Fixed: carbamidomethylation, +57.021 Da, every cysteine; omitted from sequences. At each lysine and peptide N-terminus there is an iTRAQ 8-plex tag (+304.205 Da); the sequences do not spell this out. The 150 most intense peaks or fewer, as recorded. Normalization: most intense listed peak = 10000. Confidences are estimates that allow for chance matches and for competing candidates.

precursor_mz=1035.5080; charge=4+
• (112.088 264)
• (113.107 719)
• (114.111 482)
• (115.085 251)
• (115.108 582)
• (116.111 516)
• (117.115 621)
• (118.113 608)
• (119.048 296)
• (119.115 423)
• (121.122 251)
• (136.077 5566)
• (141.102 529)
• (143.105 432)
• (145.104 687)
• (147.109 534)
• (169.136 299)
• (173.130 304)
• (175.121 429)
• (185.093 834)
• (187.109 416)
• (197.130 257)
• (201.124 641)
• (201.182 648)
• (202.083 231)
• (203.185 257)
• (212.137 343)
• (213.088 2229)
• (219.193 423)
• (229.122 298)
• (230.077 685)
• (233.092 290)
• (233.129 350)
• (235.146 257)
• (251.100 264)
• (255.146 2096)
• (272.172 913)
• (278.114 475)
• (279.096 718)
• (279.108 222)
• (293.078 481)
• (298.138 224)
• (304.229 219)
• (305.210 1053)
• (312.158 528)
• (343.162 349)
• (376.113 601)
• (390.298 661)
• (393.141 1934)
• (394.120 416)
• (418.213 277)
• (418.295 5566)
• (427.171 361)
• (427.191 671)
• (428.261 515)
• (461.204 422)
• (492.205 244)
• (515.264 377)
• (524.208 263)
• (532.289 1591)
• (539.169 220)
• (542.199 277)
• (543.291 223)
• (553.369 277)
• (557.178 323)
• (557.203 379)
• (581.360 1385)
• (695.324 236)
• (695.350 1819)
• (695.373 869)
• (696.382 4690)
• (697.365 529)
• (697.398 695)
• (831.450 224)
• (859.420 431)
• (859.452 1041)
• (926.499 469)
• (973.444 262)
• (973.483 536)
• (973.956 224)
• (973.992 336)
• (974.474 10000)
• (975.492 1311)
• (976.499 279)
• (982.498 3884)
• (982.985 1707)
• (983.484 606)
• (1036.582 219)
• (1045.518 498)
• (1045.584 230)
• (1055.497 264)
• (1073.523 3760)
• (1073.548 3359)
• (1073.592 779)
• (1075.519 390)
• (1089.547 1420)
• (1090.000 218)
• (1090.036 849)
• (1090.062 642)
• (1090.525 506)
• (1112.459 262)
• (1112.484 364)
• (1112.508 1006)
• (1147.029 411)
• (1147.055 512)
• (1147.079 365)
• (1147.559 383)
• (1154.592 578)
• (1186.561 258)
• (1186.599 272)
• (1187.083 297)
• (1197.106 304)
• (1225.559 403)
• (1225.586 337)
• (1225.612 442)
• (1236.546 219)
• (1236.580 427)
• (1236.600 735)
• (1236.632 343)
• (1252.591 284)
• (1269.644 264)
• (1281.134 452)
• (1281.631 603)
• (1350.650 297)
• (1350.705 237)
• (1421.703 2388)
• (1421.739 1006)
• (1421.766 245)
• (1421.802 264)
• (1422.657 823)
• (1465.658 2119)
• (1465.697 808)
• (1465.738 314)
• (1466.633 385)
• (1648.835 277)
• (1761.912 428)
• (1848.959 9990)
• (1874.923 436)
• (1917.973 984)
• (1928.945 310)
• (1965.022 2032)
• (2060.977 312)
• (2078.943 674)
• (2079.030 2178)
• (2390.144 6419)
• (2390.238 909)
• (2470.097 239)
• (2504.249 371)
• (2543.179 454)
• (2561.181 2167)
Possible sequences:
1. IYDYDVYNDLGNPDVDN[+0.9840]SLARPVLGGSSEYPYPR (prob. 98%)
PTMs: deamidation on N17 | Formula: C178[13C]7H272N45[15N]O62 | Mass error: +6.7 ppm | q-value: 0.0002 | Protein's organism: Arachis hypogaea | Measured neutral mass: 4138.003 Da
Fragment matches: 112.088 Imm-R-NH3; 113.107 reporter; 114.111 reporter; 115.108 reporter; 116.111 reporter; 117.115 reporter; 118.113 reporter; 119.115 reporter; 121.122 reporter; 136.077 Imm-Y; 173.130 int SL-CO; 175.121 y1; 185.093 int PD-CO; 197.130 int PV; 201.124 int SL; 202.083 int GGS; 213.088 int PD; 230.077 int ND; 251.100 int YD-CO; 255.146 y2-NH3; 272.172 y2; 278.114 int YN; 279.096 int YD; 305.210 tag ion; 343.162 int NDL; 390.298 a1; 393.141 int YND; 418.213 y3-NH3; 418.295 b1; 428.261 int SLAR; 515.264 y4-NH3; 532.289 y4; 553.369 a2; 581.360 b2; 695.350 y5; 696.382 b3; 831.450 a4; 859.452 b4; 973.483 y18-H2O^2; 973.992 y18-H2O^2 13C; 974.474 b5; 982.498 y18^2; 1055.497 y9; 1073.548 b6; 1089.547 y20^2; 1112.508 y10; 1147.055 y21^2; 1147.559 y21^2 13C; 1186.561 y22-H2O^2; 1187.083 y22-NH3^2; 1225.586 y11; 1236.600 b7; 1252.591 y23^2; 1281.134 y24^2; 1281.631 y24^2 13C; 1350.650 b8; 1421.703 y13; 1465.697 b9; 1648.835 y15; 1761.912 y16; 1848.959 y17; 2060.977 b15; 2079.030 y19; 2390.144 y22; 2504.249 y23; 2543.179 y24-H2O; 2561.181 y24

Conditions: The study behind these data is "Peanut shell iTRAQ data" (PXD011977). The sample analysed here came from Arachis hypogaea. The sample: run type: fraction series; material: shell; extract: high-pH reversed-phase peptide fraction; itraq channels: mixed treatment conditions. Peptides were produced with trypsin as the protease. What were the spectra measured on? TripleTOF 5600.